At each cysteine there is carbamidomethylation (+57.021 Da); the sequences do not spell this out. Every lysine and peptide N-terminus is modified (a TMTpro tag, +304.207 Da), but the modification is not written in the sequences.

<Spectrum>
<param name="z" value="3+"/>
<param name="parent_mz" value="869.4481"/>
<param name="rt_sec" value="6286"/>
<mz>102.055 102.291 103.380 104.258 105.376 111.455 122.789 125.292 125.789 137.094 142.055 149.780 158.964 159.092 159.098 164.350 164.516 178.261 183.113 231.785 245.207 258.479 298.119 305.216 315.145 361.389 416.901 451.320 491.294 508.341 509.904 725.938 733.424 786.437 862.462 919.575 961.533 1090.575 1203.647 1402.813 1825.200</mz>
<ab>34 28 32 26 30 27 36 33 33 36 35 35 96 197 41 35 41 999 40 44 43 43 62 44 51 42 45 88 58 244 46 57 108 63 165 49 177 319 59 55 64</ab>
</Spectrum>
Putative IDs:
- WLEEVEWQVTSEDYGK - 99%
Formula: C107[13C]14H178N22[15N]4O37
Calculated monoisotopic mass: 2605.3197 Da
Protein: Spectrin alpha chain, erythrocytic 1 (Spta1, P08032)
Taxon: Mus musculus
Observed mass: 2605.322 Da
Peak assignments: 451.320 [y1], 508.341 [y2], 786.437 [y4], 491.294 [b1], 733.424 [b3], 862.462 [b4], 961.533 [b5], 1090.575 [b6], 102.055 [immonium E], 159.092 [immonium W], 305.216 [whole tag]

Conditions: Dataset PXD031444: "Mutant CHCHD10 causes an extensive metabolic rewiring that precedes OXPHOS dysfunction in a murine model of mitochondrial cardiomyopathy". The sample was taken from Mus musculus. Experimental condition: material: heart. The peptides come from proteins digested with trypsin. Instrument = Orbitrap Fusion Lumos; fragmentation = HCD.